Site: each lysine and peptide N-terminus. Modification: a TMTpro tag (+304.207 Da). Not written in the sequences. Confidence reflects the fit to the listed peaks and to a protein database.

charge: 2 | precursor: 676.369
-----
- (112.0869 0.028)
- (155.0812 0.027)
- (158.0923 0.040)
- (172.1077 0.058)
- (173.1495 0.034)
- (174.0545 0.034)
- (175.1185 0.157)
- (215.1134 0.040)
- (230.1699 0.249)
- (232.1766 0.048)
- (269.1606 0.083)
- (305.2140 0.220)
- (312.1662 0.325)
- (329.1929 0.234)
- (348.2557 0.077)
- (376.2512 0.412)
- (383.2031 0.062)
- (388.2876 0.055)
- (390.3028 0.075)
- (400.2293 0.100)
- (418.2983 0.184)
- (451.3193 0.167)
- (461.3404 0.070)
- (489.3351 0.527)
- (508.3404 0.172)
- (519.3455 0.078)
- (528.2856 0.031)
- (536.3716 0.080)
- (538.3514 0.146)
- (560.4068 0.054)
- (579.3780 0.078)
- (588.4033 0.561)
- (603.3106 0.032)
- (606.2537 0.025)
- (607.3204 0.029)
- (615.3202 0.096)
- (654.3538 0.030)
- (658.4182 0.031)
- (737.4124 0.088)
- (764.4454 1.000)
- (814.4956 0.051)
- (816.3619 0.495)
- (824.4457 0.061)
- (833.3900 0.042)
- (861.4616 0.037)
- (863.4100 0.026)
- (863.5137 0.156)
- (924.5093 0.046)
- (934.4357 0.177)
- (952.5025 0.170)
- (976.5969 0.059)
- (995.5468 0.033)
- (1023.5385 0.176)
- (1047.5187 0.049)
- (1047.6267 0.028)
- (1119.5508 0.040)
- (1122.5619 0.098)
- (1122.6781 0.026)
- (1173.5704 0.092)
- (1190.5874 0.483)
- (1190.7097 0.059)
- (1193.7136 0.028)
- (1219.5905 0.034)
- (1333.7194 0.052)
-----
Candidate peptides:
* LTW(+31.99)SQAPGR: probable
Modifications: dioxidation on W3
Explained intensity: 35%
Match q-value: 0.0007
Organism: Mus musculus
Measured neutral mass: 1350.723 Da
Stretches of unproven order: P7-G8
Assignments: 112.0869 is Imm-R-NH3, 158.0923 is y1-NH3, 175.1185 is y1, 215.1134 is y2-NH3, 305.2140 is whole tag, 312.1662 is y3-NH3, 329.1929 is y3, 383.2031 is y4-NH3, 390.3028 is a1, 400.2293 is y4, 418.2983 is b1, 519.3455 is b2, 528.2856 is y5, 615.3202 is y6, 737.4124 is b3, 816.3619 is y7-NH3, 824.4457 is b4, 833.3900 is y7, 924.5093 is a5, 934.4357 is y8, 952.5025 is b5, 995.5468 is a6, 1023.5385 is b6

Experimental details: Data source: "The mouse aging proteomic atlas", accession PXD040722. The origin of the sample is Mus musculus. Sample details: strain: C57BL/6J; genotype: wild type; mixed in run: ages 6, 15, 24 and 30 months. For digestion, trypsin was used. For these measurements the instrument was Orbitrap Fusion Lumos.